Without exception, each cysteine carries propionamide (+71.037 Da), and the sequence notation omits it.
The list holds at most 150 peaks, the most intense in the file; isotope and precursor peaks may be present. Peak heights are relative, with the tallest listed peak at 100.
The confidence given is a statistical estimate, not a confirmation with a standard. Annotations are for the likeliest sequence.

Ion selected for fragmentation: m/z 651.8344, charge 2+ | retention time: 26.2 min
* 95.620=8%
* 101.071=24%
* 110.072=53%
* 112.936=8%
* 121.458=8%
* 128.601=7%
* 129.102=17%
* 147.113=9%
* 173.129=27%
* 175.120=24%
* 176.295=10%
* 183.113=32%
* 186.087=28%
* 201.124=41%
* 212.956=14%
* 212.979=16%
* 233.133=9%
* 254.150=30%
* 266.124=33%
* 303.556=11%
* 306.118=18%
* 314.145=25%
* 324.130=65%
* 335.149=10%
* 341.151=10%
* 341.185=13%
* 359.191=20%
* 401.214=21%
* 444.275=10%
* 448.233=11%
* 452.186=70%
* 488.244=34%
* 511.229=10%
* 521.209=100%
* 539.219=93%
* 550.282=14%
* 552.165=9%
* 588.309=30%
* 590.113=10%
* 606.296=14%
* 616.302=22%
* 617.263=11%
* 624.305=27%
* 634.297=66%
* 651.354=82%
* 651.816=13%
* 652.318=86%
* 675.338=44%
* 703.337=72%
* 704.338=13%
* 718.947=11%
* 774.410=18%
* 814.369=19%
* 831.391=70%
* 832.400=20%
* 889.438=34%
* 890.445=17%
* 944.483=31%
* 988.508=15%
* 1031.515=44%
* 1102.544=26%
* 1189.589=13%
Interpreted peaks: 101.071: imm Q; 173.129: a2; 175.120: y1; 183.113: b2-H2O; 201.124: b2; 254.150: b3-H2O; 341.185: b4-H2O; 359.191: b4; 401.214: y3; 488.244: y4; 616.302: y5; 703.337: y6; 704.338: y6 M+1; 814.369: y7-NH3; 831.391: y7; 832.400: y7 M+1; 944.483: y8; 1031.515: y9; 1102.544: y10; 1189.589: y11
Candidates, best first:
1) ISASLQSQSPER [0.99]
Calculated monoisotopic mass: 1301.6575 Da
Mass error: -2.5 ppm
Bonds covered: 10 of 11
Species: Bos taurus
Order taken from the database: P10-E11

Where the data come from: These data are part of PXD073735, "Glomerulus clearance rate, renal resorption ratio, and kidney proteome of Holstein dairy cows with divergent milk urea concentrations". Origin (species): Bos taurus. Conditions of this sample: strain: German Holstein; material: kidney cortex and medulla; medium: total mixed ration, 15% crude protein. The digest was prepared with trypsin. Spectra were acquired on Q Exactive HF.